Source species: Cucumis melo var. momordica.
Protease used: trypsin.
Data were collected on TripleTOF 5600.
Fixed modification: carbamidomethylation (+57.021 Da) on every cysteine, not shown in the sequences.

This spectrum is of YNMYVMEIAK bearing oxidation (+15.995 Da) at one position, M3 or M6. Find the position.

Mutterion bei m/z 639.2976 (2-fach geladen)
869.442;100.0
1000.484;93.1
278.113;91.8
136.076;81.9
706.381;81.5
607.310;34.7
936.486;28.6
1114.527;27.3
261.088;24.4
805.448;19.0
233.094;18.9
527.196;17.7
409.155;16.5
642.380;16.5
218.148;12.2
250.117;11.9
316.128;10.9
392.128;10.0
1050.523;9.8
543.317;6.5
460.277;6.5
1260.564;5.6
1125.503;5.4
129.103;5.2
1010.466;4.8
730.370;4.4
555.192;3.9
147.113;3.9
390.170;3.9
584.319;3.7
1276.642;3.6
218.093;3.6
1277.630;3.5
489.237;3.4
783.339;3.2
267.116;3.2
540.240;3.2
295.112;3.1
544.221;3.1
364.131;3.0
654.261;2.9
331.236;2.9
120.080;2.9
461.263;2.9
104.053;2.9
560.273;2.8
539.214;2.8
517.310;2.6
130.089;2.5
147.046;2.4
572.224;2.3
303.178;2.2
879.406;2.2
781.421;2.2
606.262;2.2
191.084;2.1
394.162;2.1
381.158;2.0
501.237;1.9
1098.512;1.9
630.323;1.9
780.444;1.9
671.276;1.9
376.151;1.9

Site = M6; peptide = YNMYVM[Oxidation]EIAK. A fit to y5 at 607.310, y6 at 706.381 and y7 at 869.442 is obtained with M6 and not with M3.

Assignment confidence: secure, 99%
Fragment ions:
mz,ion
104.053,imm M
129.103,y1-18
136.076,imm Y
147.113,y1
218.148,y2
250.117,a2
261.088,b2-17
267.116,internal MY-28
278.113,b2
295.112,internal MY
331.236,y3
376.151,internal VM[Oxidation]E
381.158,a3
390.170,internal M[Oxidation]EI
392.128,b3-17
409.155,b3
460.277,y4
489.237,internal VM[Oxidation]EI
539.214,internal YVM[Oxidation]E
543.317,y5-64
544.221,a4
555.192,b4-17
572.224,b4
607.310,y5
642.380,y6-64
654.261,b5-17
671.276,b5
706.381,y6
805.448,y7-64
869.442,y7
936.486,y8-64
1000.484,y8
1050.523,y9-64
1114.527,y9